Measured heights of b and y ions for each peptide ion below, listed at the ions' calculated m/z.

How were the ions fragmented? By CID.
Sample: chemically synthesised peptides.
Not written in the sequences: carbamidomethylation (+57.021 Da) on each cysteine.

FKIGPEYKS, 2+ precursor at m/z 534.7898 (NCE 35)
BEGIN PEAKS
963.53 ... 4 b8
921.50 ... 1 y8
835.43 ... 22 b7
793.41 ... 100 y7
680.33 ... 54 y6
672.37 ... 21 b6
623.30 ... 13 y5
526.25 ... 33 y4
482.27 ... 35 b8^2
461.26 ... 12 y8^2
446.28 ... 11 b4
397.21 ... 19 y3
389.25 ... 33 b3
276.17 ... 50 b2
234.14 ... 3 y2
END PEAKS

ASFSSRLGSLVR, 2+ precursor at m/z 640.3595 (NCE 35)
BEGIN PEAKS
1105.60 ... 100 b11
1006.53 ... 36 b10
974.57 ... 2 y9
893.45 ... 12 b9
806.42 ... 7 b8
800.51 ... 3 y7
749.39 ... 7 b7
644.41 ... 31 y6
636.31 ... 3 b6
604.84 ... 9 y11^2
561.32 ... 10 y10^2
553.30 ... 26 b11^2
531.32 ... 43 y5
503.77 ... 2 b10^2
487.79 ... 8 y9^2
474.30 ... 10 y4
447.23 ... 2 b9^2
444.27 ... 7 y8^2
403.71 ... 2 b8^2
400.76 ... 2 y7^2
393.18 ... 3 b4
387.27 ... 6 y3
375.20 ... 3 b7^2
322.71 ... 2 y6^2
306.14 ... 1 b3
274.19 ... 4 y2
END PEAKS

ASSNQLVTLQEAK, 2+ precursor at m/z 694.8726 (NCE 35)
BEGIN PEAKS
1242.63 ... 9 b12
1230.67 ... 4 y11
1171.60 ... 8 b11
1143.64 ... 4 y10
1042.55 ... 13 b10
1029.59 ... 14 y9
914.49 ... 25 b9
901.54 ... 58 y8
801.41 ... 11 b8
788.45 ... 95 y7
700.36 ... 3 b7
689.38 ... 100 y6
659.35 ... 8 y12^2
615.84 ... 22 y11^2
601.29 ... 27 b6
588.34 ... 28 y5
572.32 ... 8 y10^2
515.30 ... 3 y9^2
488.21 ... 14 b5
475.25 ... 48 y4
360.15 ... 3 b4
347.19 ... 15 y3
218.15 ... 3 y2
END PEAKS

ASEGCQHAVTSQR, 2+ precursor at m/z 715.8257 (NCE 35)
BEGIN PEAKS
1256.53 ... 10 b12
1143.53 ... 7 y10
1128.47 ... 2 b11
1041.44 ... 17 b10
940.39 ... 64 b9
926.48 ... 21 y8
841.33 ... 52 b8
798.42 ... 62 y7
770.29 ... 40 b7
680.31 ... 24 y12^2
661.36 ... 100 y6
636.79 ... 67 y11^2
633.23 ... 7 b6
590.33 ... 57 y5
572.27 ... 100 y10^2
543.76 ... 14 y9^2
491.26 ... 88 y4
399.71 ... 2 y7^2
390.21 ... 21 y3
303.18 ... 7 y2
END PEAKS

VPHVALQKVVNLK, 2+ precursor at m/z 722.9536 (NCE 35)
BEGIN PEAKS
1248.78 ... 2 y11
1185.71 ... 1 b11
1111.72 ... 4 y10
1071.67 ... 4 b10
1012.65 ... 18 y9
972.60 ... 3 b9
941.61 ... 6 y8
873.53 ... 2 b8
828.53 ... 4 y7
745.44 ... 2 b7
700.47 ... 7 y6
673.42 ... 17 y12^2
649.90 ... 8 b12^2
624.89 ... 100 y11^2
617.38 ... 5 b6
593.36 ... 1 b11^2
572.38 ... 4 y5
556.36 ... 3 y10^2
504.29 ... 3 b5
473.31 ... 4 y4
433.26 ... 3 b4
374.24 ... 3 y3
334.19 ... 3 b3
END PEAKS

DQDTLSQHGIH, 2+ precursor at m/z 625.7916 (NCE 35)
BEGIN PEAKS
1095.51 ... 59 b10
1007.49 ... 43 y9
982.42 ... 4 b9
925.40 ... 16 b8
892.46 ... 41 y8
791.42 ... 42 y7
788.34 ... 5 b7
678.33 ... 100 y6
660.28 ... 11 b6
591.30 ... 12 y5
573.25 ... 33 b5
568.28 ... 37 y10^2
548.26 ... 2 b10^2
504.25 ... 27 y9^2
491.71 ... 2 b9^2
463.24 ... 31 y4
460.17 ... 20 b4
446.74 ... 18 y8^2
396.21 ... 2 y7^2
359.12 ... 15 b3
339.67 ... 3 y6^2
326.18 ... 17 y3
269.16 ... 4 y2
244.09 ... 17 b2
END PEAKS

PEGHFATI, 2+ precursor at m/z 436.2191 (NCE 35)
BEGIN PEAKS
774.38 ... 5 y7
740.34 ... 27 b7
645.34 ... 11 y6
639.29 ... 69 b6
588.31 ... 3 y5
568.25 ... 22 b5
451.26 ... 4 y4
421.18 ... 27 b4
387.69 ... 1 y7^2
370.67 ... 100 b7^2
323.17 ... 2 y6^2
320.15 ... 32 b6^2
304.19 ... 6 y3
284.63 ... 12 b5^2
233.15 ... 46 y2
227.10 ... 6 b2
132.10 ... 5 y1
END PEAKS

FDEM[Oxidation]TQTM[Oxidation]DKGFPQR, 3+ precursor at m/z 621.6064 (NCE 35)
BEGIN PEAKS
1131.40 ... 2 b9
1095.53 ... 4 y9
1016.37 ... 2 b8
869.33 ... 4 b7
858.37 ... 71 y14^2
847.44 ... 4 y7
844.85 ... 5 b14^2
800.86 ... 96 y13^2
780.82 ... 3 b13^2
768.29 ... 7 b6
736.34 ... 69 y12^2
732.42 ... 13 y6
662.82 ... 91 y11^2
658.76 ... 3 b11^2
640.23 ... 5 b5
630.25 ... 4 b10^2
612.30 ... 100 y10^2
604.32 ... 56 y5
548.27 ... 54 y9^2
547.30 ... 10 y4
539.18 ... 19 b4
497.74 ... 20 y8^2
424.22 ... 6 y7^2
400.23 ... 28 y3
392.15 ... 12 b3
366.71 ... 6 y6^2
303.18 ... 1 y2
302.66 ... 2 y5^2
274.15 ... 1 y4^2
263.10 ... 24 b2
200.62 ... 1 y3^2
END PEAKS

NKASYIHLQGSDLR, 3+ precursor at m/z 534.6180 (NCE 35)
BEGIN PEAKS
927.50 ... 1 b8
925.48 ... 1 y8
814.42 ... 2 b7
788.43 ... 4 y7
744.40 ... 4 y13^2
680.35 ... 50 y12^2
677.36 ... 6 b6
675.34 ... 4 y6
657.83 ... 100 b12^2
644.84 ... 17 y11^2
601.32 ... 4 y10^2
600.31 ... 3 b11^2
564.28 ... 2 b5
547.28 ... 5 y5
528.29 ... 9 b9^2
519.79 ... 14 y9^2
490.26 ... 10 y4
464.26 ... 6 b8^2
463.25 ... 5 y8^2
407.71 ... 5 b7^2
403.23 ... 2 y3
401.21 ... 1 b4
394.72 ... 4 y7^2
314.18 ... 4 b3
288.20 ... 56 y2
243.15 ... 4 b2
175.12 ... 2 y1
END PEAKS

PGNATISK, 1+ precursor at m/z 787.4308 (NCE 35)
BEGIN PEAKS
690.38 ... 13 y7
641.33 ... 35 b7
633.36 ... 17 y6
554.29 ... 56 b6
519.31 ... 100 y5
448.28 ... 33 y4
441.21 ... 33 b5
347.23 ... 7 y3
340.16 ... 59 b4
269.12 ... 37 b3
234.14 ... 4 y2
END PEAKS